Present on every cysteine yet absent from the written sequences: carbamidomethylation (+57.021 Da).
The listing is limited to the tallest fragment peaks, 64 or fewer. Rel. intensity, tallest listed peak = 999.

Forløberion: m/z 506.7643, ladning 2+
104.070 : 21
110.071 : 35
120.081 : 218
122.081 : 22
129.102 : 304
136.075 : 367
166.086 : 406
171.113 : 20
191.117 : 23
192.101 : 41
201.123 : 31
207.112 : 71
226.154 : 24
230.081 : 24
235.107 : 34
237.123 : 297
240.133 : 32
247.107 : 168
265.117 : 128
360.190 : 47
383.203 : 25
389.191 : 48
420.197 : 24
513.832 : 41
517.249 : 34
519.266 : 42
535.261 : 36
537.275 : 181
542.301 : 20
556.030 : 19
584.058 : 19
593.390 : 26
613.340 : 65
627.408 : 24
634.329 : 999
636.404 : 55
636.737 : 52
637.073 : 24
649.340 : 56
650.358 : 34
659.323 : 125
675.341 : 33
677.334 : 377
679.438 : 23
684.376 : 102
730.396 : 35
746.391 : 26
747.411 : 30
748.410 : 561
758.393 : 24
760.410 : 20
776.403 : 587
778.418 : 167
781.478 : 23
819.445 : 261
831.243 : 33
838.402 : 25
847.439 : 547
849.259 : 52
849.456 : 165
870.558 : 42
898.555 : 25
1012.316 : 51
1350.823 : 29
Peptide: YAQRASVAF
ID confidence: 0.99
Modifications: none; Elemental formula: C46H69N13O13; Monoisotopic mass: 1011.5138 Da; Matched intensity: 58%; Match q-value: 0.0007; Residues whose order the peaks leave open: A5-S6
Assignments: {"166.086": "y1", "237.123": "y2", "650.358": "y6", "778.418": "y7", "849.456": "y8", "235.107": "b2", "519.266": "b4", "677.334": "b6", "776.403": "b7", "847.439": "b8", "760.410": "y7-H2O", "659.323": "b6-H2O", "758.393": "b7-H2O", "207.112": "a2", "649.340": "a6", "748.410": "a7", "819.445": "a8", "171.113": "int(VA)", "120.081": "immonium F", "136.075": "immonium Y"}

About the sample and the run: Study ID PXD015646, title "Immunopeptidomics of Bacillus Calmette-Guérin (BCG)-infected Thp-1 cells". Experimental condition: organism: Homo sapiens infected with Mycobacterium bovis BCG; strain: THP-1; material: macrophage-like cells (PMA-differentiated); treatment: infection with BCG-GFP; extract: HLA class I-bound peptides (W6/32 immunoprecipitation); fraction: pooled odd HPLC fractions. There was no protease digestion in this experiment. The peptides were measured on Orbitrap Fusion Lumos.